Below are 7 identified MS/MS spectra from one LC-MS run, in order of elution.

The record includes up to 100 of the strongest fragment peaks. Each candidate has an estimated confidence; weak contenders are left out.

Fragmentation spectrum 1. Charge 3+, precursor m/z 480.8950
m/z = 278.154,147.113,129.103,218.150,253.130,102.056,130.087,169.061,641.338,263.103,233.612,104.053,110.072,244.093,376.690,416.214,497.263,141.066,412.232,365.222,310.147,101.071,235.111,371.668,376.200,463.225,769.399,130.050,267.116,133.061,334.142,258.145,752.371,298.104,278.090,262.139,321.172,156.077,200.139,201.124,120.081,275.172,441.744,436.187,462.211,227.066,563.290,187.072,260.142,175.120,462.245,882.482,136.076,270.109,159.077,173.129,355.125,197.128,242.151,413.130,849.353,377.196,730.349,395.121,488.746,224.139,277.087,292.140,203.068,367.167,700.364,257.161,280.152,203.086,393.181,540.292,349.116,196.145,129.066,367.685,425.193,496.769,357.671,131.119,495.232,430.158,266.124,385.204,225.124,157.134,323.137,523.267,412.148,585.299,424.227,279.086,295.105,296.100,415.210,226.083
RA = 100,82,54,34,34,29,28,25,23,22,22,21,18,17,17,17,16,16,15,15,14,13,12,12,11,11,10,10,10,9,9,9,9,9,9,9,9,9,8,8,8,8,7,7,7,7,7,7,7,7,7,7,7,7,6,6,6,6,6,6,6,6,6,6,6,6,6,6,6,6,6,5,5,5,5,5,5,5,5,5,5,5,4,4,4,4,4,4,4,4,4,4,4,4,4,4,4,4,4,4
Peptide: EGEDQLQTQHQK, probability 99%
Error: -0.6 ppm | Intensity explained: 40%
Peaks accounted for: 101.071 = immonium Q | 102.056 = a1 | 110.072 = immonium H | 129.103 = y1-H2O | 130.087 = y1-NH3 | 147.113 = y1 | 159.077 = a2 | 169.061 = b2-H2O | 187.072 = b2 | 257.161 = y2-H2O | 258.145 = y2-NH3 | 275.172 = y2 | 298.104 = b3-H2O | 321.172 = y5^2+ | 376.200 = y6-H2O^2+ | 376.690 = y6-NH3^2+ | 385.204 = y6^2+ | 412.232 = y3 | 413.130 = b4-H2O | 430.158 = int GEDQ | 441.744 = y7^2+ | 495.232 = int QTQH | 496.769 = y8-H2O^2+ | 497.263 = y8-NH3^2+ | 523.267 = y4-NH3 | 540.292 = y4 | 563.290 = y9^2+ | 641.338 = y5 | 752.371 = y6-NH3 | 769.399 = y6 | 882.482 = y7

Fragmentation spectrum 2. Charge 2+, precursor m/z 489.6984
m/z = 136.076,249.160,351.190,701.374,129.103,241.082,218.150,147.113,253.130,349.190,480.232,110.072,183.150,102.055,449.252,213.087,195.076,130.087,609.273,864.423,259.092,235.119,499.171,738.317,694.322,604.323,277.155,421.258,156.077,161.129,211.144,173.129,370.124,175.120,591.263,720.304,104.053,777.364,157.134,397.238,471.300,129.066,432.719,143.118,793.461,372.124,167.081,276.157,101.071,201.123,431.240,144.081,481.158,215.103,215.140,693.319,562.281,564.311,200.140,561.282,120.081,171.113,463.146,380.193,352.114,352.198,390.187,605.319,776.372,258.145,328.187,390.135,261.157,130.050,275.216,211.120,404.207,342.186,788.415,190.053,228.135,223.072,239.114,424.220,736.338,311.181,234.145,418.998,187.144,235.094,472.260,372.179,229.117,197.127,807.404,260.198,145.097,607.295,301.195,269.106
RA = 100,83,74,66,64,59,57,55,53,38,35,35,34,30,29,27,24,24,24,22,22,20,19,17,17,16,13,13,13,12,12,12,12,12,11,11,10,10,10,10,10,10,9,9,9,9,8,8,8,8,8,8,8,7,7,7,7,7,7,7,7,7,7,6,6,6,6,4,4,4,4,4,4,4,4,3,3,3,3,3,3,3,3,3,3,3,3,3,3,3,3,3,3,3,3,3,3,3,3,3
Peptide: (-17.03)-QEEEMMAK, probability 99%
Error: -1.2 ppm | Intensity explained: 36%
Peaks accounted for: 101.071 = immonium Q | 102.055 = immonium E | 104.053 = immonium M | 129.103 = y1-H2O | 130.087 = y1-NH3 | 147.113 = y1 | 200.140 = y2-H2O | 201.123 = y2-NH3 | 213.087 = a2 | 218.150 = y2 | 223.072 = b2-H2O | 241.082 = b2 | 349.190 = y3 | 352.114 = b3-H2O | 370.124 = b3 | 372.124 = int EEM-H2O | 390.135 = int EEM | 480.232 = y4 | 481.158 = b4-H2O | 499.171 = b4 | 591.263 = y5-H2O | 609.273 = y5 | 720.304 = y6-H2O | 738.317 = y6

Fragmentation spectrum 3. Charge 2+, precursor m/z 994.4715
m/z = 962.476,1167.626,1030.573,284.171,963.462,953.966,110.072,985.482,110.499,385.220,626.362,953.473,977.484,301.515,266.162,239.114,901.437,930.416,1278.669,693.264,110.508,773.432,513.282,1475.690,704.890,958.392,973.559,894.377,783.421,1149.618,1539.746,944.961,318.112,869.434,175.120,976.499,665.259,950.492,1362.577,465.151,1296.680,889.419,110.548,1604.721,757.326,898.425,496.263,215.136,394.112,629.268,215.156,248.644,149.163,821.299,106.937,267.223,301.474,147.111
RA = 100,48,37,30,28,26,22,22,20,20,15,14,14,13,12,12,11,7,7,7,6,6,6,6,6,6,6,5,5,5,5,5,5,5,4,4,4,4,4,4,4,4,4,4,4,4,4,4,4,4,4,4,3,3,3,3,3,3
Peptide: GEMM(+15.99)DLQHGSLFLQTHK, probability 95%
Error: -0.4 ppm | Intensity explained: 64% | Protein: L-lactate dehydrogenase B chain (LDHB, P00337) | Protein positions: 60-76
Peaks accounted for: 110.072 = immonium H | 147.111 = y1 | 239.114 = int TH | 266.162 = y2-H2O | 284.171 = y2 | 318.112 = b3 | 385.220 = y3 | 394.112 = int MM(+15.99)D | 465.151 = b4 | 513.282 = y4 | 626.362 = y5 | 693.264 = b6 | 704.890 = y12^2+ | 773.432 = y6 | 894.377 = b8-CH4SO | 901.437 = y15^2+ | 958.392 = b8 | 962.476 = prec-CH4SO^2+ | 973.559 = y8 | 985.482 = prec-H2O^2+ | 1030.573 = y9 | 1149.618 = y10-H2O | 1167.626 = y10 | 1278.669 = y11-NH3 | 1362.577 = b12 | 1475.690 = b13

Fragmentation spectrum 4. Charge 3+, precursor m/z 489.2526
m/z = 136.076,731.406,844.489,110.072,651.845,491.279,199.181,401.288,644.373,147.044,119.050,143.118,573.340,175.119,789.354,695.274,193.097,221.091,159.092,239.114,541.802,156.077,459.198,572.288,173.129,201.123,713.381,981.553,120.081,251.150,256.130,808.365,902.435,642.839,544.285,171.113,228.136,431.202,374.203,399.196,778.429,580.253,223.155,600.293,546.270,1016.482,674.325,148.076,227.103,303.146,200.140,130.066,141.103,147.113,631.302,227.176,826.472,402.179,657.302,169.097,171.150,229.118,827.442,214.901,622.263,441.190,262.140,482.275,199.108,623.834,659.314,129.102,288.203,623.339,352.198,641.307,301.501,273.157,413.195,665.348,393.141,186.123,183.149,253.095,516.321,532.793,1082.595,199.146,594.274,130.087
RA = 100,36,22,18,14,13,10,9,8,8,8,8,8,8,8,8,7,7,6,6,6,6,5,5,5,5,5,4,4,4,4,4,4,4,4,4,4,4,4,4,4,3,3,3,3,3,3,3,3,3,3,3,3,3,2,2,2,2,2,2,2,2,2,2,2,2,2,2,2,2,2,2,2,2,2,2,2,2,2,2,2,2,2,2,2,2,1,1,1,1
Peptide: YGYTHLSAGDLLR, probability 99%
Error: -0.1 ppm | Intensity explained: 64%
Peaks accounted for: 110.072 = immonium H | 136.076 = immonium Y | 173.129 = int LS-CO | 175.119 = y1 | 193.097 = a2 | 199.181 = int LL-CO | 201.123 = int LS | 221.091 = b2 | 223.155 = int HL-CO | 227.176 = int LL | 229.118 = int DL | 239.114 = int TH | 251.150 = int HL | 288.203 = y2 | 352.198 = int THL | 401.288 = y3 | 402.179 = int YTH | 459.198 = int GYTH | 482.275 = y9-H2O^2+ | 491.279 = y9^2+ | 532.793 = y10-H2O^2+ | 541.802 = y10^2+ | 573.340 = y5 | 622.263 = b5 | 623.339 = y11^2+ | 642.839 = y12-H2O^2+ | 644.373 = y6 | 651.845 = y12^2+ | 731.406 = y7 | 826.472 = y8-H2O | 844.489 = y8 | 981.553 = y9 | 1082.595 = y10

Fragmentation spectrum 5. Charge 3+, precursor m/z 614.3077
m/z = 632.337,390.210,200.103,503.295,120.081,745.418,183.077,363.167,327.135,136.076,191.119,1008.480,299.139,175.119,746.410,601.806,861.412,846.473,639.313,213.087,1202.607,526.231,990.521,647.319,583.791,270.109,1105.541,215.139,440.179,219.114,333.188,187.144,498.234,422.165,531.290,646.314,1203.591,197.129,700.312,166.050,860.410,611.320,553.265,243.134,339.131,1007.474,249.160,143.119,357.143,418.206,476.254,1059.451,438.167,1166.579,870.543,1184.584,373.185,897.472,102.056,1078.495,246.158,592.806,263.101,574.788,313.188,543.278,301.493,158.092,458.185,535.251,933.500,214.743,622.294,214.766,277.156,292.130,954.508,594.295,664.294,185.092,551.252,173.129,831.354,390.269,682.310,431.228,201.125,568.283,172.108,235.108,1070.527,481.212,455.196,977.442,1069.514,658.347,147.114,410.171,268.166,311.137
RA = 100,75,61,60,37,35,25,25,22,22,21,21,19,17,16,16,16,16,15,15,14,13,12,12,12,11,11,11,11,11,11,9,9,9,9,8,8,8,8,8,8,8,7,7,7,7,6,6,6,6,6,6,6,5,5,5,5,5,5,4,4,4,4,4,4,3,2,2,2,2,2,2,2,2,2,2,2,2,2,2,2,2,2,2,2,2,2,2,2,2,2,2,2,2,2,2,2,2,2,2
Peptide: AQYYLPDGSTIEIGSAR, probability 99%
Error: +0.5 ppm | Intensity explained: 67% | Protein: ARP1 actin-related A, centractin alpha (ACTR1A, A0A8V0Z7A0) | Protein positions: 241-257
Peaks accounted for: 102.056 = immonium E | 136.076 = immonium Y | 158.092 = y1-NH3 | 172.108 = a2 | 175.119 = y1 | 183.077 = b2-NH3 | 185.092 = int PD-CO | 187.144 = int TI-CO | 197.129 = int TI-H2O | 200.103 = b2 | 213.087 = int PD | 215.139 = int TI | 243.134 = int IE | 246.158 = y2 | 249.160 = int YL-CO | 270.109 = int PDG | 277.156 = int YL | 292.130 = int QY | 299.139 = int YY-CO | 327.135 = int YY | 333.188 = y3 | 357.143 = int PDGS | 363.167 = b3 | 373.185 = y4-NH3 | 390.210 = y4 | 455.196 = int QYY | 498.234 = a4 | 503.295 = y5 | 526.231 = b4 | 592.806 = y12-H2O^2+ | 601.806 = y12^2+ | 611.320 = a5 | 622.294 = b5-NH3 | 632.337 = y6 | 639.313 = b5 | 658.347 = y13^2+ | 745.418 = y7 | 846.473 = y8 | 933.500 = y9 | 977.442 = b9-H2O | 990.521 = y10 | 1078.495 = b10-H2O | 1105.541 = y11 | 1184.584 = y12-H2O | 1202.607 = y12

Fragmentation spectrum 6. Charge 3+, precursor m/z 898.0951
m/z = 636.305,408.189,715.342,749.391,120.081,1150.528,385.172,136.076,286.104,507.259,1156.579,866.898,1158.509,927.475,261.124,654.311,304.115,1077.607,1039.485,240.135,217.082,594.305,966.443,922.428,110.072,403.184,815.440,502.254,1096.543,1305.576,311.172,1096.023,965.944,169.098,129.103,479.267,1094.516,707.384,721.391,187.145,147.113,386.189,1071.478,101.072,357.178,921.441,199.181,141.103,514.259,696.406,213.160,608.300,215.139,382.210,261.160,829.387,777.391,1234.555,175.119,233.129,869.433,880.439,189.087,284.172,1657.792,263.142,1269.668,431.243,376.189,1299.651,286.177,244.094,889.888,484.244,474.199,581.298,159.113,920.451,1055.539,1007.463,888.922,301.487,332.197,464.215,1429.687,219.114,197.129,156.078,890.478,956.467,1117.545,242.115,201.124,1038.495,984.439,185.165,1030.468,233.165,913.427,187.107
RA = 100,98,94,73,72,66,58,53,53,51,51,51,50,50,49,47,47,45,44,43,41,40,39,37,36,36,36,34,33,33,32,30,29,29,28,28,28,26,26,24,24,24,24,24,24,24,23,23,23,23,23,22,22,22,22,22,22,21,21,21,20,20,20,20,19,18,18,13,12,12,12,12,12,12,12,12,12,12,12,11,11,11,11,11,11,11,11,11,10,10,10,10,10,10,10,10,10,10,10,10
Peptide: TDSVVIFSGEGSDELTQGYIYFHK, probability 99%
Error: -2.6 ppm | Intensity explained: 37%
Peaks accounted for: 101.072 = immonium Q | 110.072 = immonium H | 120.081 = immonium F | 129.103 = y1-H2O | 136.076 = immonium Y | 147.113 = y1 | 189.087 = a2 | 217.082 = b2 | 244.094 = int GEG | 284.172 = y2 | 286.104 = b3-H2O | 286.177 = int SVV | 304.115 = b3 | 385.172 = b4-H2O | 403.184 = b4 | 431.243 = y3 | 484.244 = b5-H2O | 502.254 = b5 | 594.305 = y4 | 707.384 = y5 | 829.387 = y14^2+ | 913.427 = y16-H2O^2+ | 922.428 = y16^2+ | 927.475 = y7 | 965.944 = y17^2+ | 966.443 = y17^2+ iso1 | 1030.468 = y18-H2O^2+ | 1038.495 = y8-NH3 | 1039.485 = y18^2+ | 1055.539 = y8 | 1096.023 = y19^2+ | 1156.579 = y9 | 1269.668 = y10 | 1657.792 = y14

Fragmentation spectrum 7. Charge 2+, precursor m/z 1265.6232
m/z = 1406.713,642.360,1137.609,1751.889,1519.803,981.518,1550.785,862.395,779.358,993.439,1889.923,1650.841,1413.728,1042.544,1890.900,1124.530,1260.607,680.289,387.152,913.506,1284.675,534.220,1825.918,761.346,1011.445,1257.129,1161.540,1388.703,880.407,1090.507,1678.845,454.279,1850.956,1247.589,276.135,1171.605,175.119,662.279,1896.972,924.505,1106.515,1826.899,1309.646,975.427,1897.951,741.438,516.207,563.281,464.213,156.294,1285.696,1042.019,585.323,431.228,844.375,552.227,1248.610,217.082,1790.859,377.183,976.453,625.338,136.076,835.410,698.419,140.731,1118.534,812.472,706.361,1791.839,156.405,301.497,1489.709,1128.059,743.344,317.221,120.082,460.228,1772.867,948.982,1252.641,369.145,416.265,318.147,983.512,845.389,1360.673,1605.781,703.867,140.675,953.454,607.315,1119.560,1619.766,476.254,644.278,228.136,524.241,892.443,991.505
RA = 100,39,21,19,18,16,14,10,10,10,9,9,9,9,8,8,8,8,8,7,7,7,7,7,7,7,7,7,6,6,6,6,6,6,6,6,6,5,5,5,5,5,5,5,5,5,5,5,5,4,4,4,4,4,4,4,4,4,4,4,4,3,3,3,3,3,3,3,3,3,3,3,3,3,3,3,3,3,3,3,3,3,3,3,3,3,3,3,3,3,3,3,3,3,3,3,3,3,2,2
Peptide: SESTFQVTMLPGDGVGPELMHAVK, probability 99%
Error: +3.0 ppm | Intensity explained: 53%
Peaks accounted for: 120.082 = immonium F | 217.082 = b2 | 228.136 = int QV | 276.135 = int FQ | 317.221 = y3 | 377.183 = int TFQ | 387.152 = b4-H2O | 454.279 = y4 | 464.213 = int STFQ | 476.254 = int TFQV | 524.241 = a5 | 534.220 = b5-H2O | 552.227 = b5 | 585.323 = y5 | 662.279 = b6-H2O | 680.289 = b6 | 703.867 = y14^2+ | 761.346 = b7-H2O | 779.358 = b7 | 862.395 = b8-H2O | 880.407 = b8 | 924.505 = y8 | 981.518 = y9 | 993.439 = b9-H2O | 1011.445 = b9 | 1106.515 = b10-H2O | 1124.530 = b10 | 1137.609 = y11 | 1252.641 = y12 | 1260.607 = b12-H2O | 1309.646 = y13 | 1388.703 = y14-H2O | 1406.713 = y14 | 1519.803 = y15 | 1650.841 = y16 | 1751.889 = y17 | 1850.956 = y18

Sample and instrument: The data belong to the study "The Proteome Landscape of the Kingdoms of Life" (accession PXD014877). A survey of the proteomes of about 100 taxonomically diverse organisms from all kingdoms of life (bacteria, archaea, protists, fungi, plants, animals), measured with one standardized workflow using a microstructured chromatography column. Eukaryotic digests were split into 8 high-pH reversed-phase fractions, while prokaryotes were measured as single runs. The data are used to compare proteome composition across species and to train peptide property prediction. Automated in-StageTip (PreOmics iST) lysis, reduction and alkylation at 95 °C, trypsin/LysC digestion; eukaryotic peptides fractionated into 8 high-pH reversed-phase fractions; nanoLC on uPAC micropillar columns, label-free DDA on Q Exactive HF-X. Proteolysis was carried out with trypsin. These are HCD spectra.